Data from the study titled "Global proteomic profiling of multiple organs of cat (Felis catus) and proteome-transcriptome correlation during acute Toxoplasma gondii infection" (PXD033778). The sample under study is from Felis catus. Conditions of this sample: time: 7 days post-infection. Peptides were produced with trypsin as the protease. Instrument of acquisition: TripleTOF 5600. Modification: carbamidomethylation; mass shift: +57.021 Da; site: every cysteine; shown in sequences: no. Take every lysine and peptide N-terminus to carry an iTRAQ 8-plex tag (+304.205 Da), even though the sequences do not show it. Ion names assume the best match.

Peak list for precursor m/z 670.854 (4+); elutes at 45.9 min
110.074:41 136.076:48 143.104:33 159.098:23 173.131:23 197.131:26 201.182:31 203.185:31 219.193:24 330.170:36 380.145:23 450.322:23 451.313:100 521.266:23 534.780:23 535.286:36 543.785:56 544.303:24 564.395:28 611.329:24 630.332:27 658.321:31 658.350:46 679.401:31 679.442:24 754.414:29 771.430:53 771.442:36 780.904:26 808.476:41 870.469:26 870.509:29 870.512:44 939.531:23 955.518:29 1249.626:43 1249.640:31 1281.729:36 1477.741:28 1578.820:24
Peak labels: y1 451.313; y2 564.395; y3 679.442; y4 808.476; b3 658.350; b4 771.430; b5 870.509; b7²⁺ 543.785; b8 1249.640; b10 1477.741; b11 1578.820; b6-H2O 939.531; b7-H2O²⁺ 534.780; b11-H2O²⁺ 780.904; int IDT 330.170; int SEY 380.145; imm. H 110.074; imm. Y 136.076
Rank 1: SEHIVSEYIDTFFEDLK - 99%
Calculated monoisotopic mass: 2679.3893 Da
Matched intensity: 51%
Cleavages seen: 11 of 16
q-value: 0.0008
From protein: non-specific serine/threonine protein kinase (TRIO, A0ABI7XXH6)
Residues: 2068-2084
Taxon: Felis catus
Observed mass: 2679.387 Da
Order taken from the database: S1-H3, S6-E7, I9-D10